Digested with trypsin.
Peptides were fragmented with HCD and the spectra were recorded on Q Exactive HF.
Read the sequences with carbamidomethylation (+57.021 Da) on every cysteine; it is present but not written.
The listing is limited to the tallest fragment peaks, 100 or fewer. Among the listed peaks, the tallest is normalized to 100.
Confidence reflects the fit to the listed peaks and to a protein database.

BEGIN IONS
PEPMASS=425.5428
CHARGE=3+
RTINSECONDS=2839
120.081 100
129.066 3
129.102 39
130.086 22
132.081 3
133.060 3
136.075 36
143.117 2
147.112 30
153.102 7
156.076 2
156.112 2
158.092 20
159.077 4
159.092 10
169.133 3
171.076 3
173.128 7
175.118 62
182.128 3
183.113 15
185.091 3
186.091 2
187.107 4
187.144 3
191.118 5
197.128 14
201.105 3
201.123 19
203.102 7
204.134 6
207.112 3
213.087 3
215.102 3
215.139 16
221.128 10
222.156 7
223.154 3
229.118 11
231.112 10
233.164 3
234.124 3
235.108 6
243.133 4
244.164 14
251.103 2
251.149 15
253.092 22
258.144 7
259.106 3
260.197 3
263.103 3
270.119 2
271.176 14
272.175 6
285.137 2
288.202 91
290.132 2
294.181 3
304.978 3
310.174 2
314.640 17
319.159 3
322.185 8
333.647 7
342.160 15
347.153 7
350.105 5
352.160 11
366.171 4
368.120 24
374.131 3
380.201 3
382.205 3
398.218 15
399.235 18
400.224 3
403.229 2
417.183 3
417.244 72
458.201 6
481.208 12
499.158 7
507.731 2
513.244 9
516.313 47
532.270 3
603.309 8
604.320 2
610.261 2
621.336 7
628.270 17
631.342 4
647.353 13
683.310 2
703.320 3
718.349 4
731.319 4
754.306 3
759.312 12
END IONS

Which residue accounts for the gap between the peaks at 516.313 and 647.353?
Subtraction gives 131.040, which matches the residue mass of methionine (M) (131.040).

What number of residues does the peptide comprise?
It contains 10 residues.

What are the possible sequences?
FLHDN(+0.98)MVEIR
Posterior probability: 99%

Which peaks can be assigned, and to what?
175.118 is y1 | 288.202 is y2 | 417.244 is y3 | 516.313 is y4 | 647.353 is y5 | 507.731 is y8^2 | 398.218 is b3 | 513.244 is b4 | 628.270 is b5 | 314.640 is b5^2 | 759.312 is b6 | 158.092 is y1-17 | 271.176 is y2-17 | 399.235 is y3-18 | 610.261 is b5-18 | 233.164 is a2 | 731.319 is a6 | 201.123 is int. VE-28 | 215.139 is int. EI-28 | 223.154 is int. LH-28 | 229.118 is int. VE | 243.133 is int. EI | 251.149 is int. LH | 253.092 is int. HD | 368.120 is int. HDN(+0.98) | 499.158 is int. HDN(+0.98)M | 120.081 is imm. F

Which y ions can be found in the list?
y1, y2, y3, y4, y5 and y8.